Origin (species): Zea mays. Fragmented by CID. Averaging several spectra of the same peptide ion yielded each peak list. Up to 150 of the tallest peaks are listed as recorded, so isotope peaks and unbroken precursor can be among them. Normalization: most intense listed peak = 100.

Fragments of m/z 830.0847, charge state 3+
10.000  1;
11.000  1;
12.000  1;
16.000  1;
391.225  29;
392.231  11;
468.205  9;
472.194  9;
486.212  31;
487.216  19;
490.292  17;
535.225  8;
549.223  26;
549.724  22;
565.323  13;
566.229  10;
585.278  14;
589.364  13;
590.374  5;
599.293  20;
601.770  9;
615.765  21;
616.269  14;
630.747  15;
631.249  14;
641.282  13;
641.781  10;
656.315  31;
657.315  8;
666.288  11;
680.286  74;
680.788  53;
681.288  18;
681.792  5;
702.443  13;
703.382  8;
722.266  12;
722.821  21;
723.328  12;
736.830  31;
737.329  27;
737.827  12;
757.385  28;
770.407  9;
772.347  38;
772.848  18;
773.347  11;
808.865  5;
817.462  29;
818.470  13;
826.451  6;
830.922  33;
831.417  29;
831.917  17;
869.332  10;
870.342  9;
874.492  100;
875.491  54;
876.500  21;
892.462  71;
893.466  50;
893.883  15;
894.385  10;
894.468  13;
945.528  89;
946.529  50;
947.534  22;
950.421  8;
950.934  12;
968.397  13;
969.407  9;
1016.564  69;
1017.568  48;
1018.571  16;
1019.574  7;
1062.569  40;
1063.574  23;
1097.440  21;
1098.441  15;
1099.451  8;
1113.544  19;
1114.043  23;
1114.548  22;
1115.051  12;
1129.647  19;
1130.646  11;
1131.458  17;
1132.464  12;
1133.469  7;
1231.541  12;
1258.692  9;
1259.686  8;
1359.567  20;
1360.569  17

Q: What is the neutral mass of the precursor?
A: Multiplying (m/z − 1.00728) by 3 gives a neutral mass of 2487.232 Da.

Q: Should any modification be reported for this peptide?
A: No reportable modification.

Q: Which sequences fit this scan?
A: VYPDGHGEEFVEIAAGDLVVFPK (confidence 99%)

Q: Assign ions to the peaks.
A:
874.492,y8
945.528,y9
680.286,b12++
1016.564,y10
875.491,y8 isotope
680.788,b12++ isotope
946.529,y9 isotope
1017.568,y10 isotope
772.347,b14++
736.830,b13++
391.225,y3
817.462,y7
737.329,b13++ isotope
1114.043,y21++ isotope
947.534,y9 2nd isotope
1114.548,y21++ 2nd isotope
615.765,b11++
876.500,y8 2nd isotope
1359.567,b12
1113.544,y21++
1129.647,y11
772.848,b14++ isotope
681.288,b12++ 2nd isotope
490.292,y4
1131.458,b10
1360.569,b12 isotope
1018.571,y10 2nd isotope
893.883,b17++
616.269,b11++ isotope
818.470,y7 isotope
589.364,y5
565.323,y11++
702.443,y6
950.934,b18++ isotope
1115.051,y21++ 3rd isotope
737.827,b13++ 2nd isotope
1132.464,b10 isotope
392.231,y3 isotope
773.347,b14++ 2nd isotope
1130.646,y11 isotope
566.229,b10++
894.385,b17++ isotope
1258.692,y12
950.421,b18++
1259.686,y12 isotope
1133.469,b10 2nd isotope
1019.574,y10 3rd isotope
681.792,b12++ 3rd isotope
590.374,y5 isotope

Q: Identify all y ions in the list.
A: y3, y4, y5, y6, y7, y8, y9, y10, y11, y12 and y21.

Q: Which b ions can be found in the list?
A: b10, b11, b12, b13, b14, b17 and b18.